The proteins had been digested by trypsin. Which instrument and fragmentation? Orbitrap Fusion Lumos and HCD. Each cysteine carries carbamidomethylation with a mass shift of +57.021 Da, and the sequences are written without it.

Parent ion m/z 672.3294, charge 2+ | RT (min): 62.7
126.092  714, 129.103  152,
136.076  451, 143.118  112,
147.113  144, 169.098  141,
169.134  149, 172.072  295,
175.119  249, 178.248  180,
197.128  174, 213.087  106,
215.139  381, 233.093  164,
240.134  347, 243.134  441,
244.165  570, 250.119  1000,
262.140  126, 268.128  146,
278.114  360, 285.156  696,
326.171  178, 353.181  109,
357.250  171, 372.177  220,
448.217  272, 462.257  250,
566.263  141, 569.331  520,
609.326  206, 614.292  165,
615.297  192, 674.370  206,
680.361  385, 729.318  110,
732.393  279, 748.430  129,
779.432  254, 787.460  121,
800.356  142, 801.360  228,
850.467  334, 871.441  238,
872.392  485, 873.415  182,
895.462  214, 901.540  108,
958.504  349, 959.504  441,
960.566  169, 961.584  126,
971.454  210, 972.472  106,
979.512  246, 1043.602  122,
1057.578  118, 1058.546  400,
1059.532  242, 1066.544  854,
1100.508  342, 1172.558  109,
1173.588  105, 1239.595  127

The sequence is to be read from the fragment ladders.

The precursor, m/z 672.3294 with charge state 2+, has neutral mass 1342.644 Da.

y series read C-terminus first; origin at water plus a proton (19.018):
y1 147.113: +128.095 = K
y2 262.140: +115.027 = D
y4 462.257: +200.117 = perhaps L/I + S, or T + V (order unknown)
y5 609.326: +147.069 = F
y6 680.361: +71.035 = A
y7 779.432: +99.071 = V
y8 850.467: +71.035 = A
y9 979.512: +129.045 = E
y10 1066.544: +87.032 = S
Last y -> MH+ (whole peptide): 277.11 = perhaps N + Y (order unknown)

So far the sequence reads (277.11 Da)SEAVAF(200.117 Da)DK, with masses in place of the unread parts.

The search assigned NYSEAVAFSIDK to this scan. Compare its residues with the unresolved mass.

- NY: calculated 277.106, observed 277.11
- SI: calculated 200.116, observed 200.117
Whole peptide: calculated 1342.640 Da, measured 1342.644.

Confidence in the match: 99%
Ion assignments:
  129.103 y1-H2O
  136.076 imm. Y
  147.113 y1
  250.119 a2
  262.140 y2
  278.114 b2
  462.257 y4
  609.326 y5
  680.361 y6
  779.432 y7
  850.467 y8
  979.512 y9
  1066.544 y10
Probable co-eluting peptide: LEEVAADFYER, 2+, precursor 671.32. Ions: y1 175.119, b2 243.134, b3 372.177, y4 614.292, y5 729.318, y6 800.356